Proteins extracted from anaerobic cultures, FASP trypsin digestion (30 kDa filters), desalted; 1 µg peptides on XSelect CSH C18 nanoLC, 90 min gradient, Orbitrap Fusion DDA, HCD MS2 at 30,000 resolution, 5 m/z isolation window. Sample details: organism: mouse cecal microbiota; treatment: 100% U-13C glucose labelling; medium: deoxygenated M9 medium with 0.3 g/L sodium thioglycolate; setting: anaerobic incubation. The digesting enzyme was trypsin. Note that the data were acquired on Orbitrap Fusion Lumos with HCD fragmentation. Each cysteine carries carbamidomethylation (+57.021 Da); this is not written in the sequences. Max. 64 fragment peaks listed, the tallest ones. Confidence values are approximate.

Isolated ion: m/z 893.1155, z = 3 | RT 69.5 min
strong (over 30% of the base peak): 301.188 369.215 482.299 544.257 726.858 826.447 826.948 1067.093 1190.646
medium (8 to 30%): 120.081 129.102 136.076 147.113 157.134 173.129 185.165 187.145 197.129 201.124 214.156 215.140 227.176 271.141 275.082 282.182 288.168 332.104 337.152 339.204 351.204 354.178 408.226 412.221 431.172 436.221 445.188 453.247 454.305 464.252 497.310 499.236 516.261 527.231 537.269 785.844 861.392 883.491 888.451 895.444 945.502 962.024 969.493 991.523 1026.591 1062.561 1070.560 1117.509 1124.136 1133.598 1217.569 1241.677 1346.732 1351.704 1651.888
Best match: ALAETDATTIIGGGDSAAAVNQLGFADK
How sure: 60%
Neutral mass: 2676.325 Da
Assignments: 120.081 = imm. F; 129.102 = y1-H2O; 147.113 = y1; 157.134 = a2; 537.269 = y5; 969.493 = b10-H2O; 991.523 = y9; 1062.561 = y10; 1133.598 = y11